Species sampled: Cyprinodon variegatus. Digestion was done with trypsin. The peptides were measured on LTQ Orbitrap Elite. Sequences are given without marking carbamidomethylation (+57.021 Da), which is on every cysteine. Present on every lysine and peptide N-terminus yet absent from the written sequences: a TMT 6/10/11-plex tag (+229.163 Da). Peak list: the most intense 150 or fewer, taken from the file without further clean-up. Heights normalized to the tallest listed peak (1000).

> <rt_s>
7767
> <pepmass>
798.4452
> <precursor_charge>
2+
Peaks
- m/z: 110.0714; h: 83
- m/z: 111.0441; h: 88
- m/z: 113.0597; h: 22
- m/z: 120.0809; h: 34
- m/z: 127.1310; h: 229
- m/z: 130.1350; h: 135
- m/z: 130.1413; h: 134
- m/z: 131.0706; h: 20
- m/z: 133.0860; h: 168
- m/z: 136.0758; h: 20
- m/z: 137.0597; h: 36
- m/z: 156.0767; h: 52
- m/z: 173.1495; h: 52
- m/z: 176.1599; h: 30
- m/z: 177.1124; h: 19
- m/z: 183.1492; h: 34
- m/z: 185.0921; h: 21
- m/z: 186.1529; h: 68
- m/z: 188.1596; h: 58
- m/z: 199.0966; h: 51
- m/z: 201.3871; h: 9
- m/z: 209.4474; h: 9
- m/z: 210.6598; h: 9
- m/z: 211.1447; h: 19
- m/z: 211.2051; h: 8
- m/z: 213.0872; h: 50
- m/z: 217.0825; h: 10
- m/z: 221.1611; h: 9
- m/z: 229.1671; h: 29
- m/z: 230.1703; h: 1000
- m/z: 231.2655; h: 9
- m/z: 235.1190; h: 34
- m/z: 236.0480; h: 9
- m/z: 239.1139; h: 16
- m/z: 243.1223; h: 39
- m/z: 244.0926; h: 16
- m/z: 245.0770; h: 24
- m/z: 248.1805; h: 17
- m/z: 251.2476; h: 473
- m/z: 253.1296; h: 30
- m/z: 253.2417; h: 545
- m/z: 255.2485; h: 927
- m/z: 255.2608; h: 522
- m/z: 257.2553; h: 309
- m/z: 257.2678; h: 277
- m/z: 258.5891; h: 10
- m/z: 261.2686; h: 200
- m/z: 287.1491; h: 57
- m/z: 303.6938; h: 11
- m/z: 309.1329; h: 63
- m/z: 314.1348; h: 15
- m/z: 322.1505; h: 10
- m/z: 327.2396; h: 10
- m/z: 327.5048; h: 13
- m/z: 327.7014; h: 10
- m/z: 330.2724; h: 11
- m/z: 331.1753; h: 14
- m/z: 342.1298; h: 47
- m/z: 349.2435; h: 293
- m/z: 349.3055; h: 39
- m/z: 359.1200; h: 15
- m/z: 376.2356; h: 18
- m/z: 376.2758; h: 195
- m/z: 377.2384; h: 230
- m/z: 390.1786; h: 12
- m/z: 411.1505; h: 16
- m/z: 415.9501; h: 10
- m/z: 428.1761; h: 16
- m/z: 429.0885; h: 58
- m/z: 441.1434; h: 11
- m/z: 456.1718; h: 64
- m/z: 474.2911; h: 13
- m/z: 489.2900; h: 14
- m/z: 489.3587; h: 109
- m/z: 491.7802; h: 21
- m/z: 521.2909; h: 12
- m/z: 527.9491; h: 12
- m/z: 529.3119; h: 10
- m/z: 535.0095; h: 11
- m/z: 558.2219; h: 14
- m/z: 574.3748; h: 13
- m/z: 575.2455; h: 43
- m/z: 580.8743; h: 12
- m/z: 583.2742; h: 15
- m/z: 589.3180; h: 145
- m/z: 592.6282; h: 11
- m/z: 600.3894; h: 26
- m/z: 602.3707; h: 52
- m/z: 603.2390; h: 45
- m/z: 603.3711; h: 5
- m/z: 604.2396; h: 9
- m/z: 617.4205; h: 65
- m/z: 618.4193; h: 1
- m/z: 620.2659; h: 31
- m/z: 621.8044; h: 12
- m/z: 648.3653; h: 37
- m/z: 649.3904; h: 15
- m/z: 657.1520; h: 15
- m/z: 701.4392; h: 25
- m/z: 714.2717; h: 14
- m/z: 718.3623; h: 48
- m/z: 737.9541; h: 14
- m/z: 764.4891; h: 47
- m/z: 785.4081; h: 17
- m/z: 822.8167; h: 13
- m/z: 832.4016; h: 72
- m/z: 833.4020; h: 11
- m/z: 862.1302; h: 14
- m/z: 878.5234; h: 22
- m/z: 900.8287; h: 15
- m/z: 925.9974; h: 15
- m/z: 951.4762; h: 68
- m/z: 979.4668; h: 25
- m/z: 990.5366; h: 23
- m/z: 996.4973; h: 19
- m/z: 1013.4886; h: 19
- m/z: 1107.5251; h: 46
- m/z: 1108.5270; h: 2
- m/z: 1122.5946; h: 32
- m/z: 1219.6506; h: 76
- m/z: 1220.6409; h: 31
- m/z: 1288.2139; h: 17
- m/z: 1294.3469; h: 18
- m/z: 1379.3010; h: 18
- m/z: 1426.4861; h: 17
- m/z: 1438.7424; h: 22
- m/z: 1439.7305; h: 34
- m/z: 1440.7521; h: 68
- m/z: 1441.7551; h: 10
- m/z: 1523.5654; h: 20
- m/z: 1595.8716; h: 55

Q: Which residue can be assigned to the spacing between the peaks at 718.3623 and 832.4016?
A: Peak-to-peak difference 114.0393; matches asparagine (N), residue mass 114.0429.

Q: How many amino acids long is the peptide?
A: Residue count: 9.

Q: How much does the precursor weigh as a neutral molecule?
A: 1594.876 Da, which is the difference m/z − 1.00728 multiplied by 2.

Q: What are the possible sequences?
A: FPDENFQLK
Estimated confidence: secure, 99%

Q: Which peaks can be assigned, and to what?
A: 230.1703: tag ion | 349.2435: a(1) | 377.2384: b(1) | 127.1310: tag reporter | 376.2758: y(1) | 589.3180: b(3) | 130.1350: tag reporter | 130.1413: tag reporter | 489.3587: y(2) | 1219.6506: y(8) | 832.4016: b(5) | 951.4762: a(6) | 617.4205: y(3) | 1595.8716: precursor | 718.3623: b(4) | 764.4891: y(4) | 1107.5251: b(7) | 120.0809: imm F | 1122.5946: y(7) | 600.3894: y(3)-NH3 | 979.4668: b(6) | 990.5366: y(6)-NH3 | 878.5234: y(5) | 474.2911: b(2) | 833.4020: b(5) M+1 | 1108.5270: b(7) M+1 | 618.4193: y(3) M+1

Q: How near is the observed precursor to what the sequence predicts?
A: Calc. m/z 798.4453, error -0.2 ppm.

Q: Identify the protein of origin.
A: Peptidyl-prolyl cis-trans isomerase (A0A3Q2DJI5), residues 111 to 119 (other genes whose proteins hold it: 1).

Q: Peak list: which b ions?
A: b1, b2, b3, b4, b5, b6 and b7.

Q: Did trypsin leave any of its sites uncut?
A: Count: 0.